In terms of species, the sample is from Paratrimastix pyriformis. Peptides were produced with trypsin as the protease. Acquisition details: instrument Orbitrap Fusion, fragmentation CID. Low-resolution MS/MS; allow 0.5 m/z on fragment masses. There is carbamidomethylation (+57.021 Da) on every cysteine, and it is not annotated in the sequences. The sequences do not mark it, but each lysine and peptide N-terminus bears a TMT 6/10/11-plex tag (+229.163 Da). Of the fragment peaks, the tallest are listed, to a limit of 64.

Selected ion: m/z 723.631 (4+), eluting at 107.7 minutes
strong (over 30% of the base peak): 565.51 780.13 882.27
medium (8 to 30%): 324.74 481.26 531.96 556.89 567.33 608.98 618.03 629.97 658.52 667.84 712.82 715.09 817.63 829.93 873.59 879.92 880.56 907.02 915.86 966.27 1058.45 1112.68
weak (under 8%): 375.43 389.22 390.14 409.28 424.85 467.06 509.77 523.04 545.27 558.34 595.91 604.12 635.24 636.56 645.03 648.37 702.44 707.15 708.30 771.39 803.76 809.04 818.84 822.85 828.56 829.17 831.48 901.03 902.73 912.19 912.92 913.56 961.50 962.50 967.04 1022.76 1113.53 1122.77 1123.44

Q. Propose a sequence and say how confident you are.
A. FRDEALTATVNWEPLQRPEYAR (99%)

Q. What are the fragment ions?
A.
324.74,b3++
409.28,y3+
481.26,b6++
531.96,b7++
565.51,y9++
567.33,b8++
618.03,b9++
629.97,y10++
635.24,y5+
648.37,b3+
667.84,b10++
780.13,y12++
817.63,b12++
829.93,y13++
831.48,b5-NH3+
879.92,y14++
882.27,b13++
915.86,y15++
961.50,b6+
966.27,y16++
1022.76,y17++
1058.45,y18++
1112.68,y9-NH3+
1113.53,y9-NH3+ M+1
1122.77,y19++

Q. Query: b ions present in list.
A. b3, b6, b7, b8, b9, b10, b12 and b13.

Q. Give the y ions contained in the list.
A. y3, y5, y9, y10, y12, y13, y14, y15, y16, y17, y18 and y19.

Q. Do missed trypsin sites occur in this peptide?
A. The count is 1, after R2.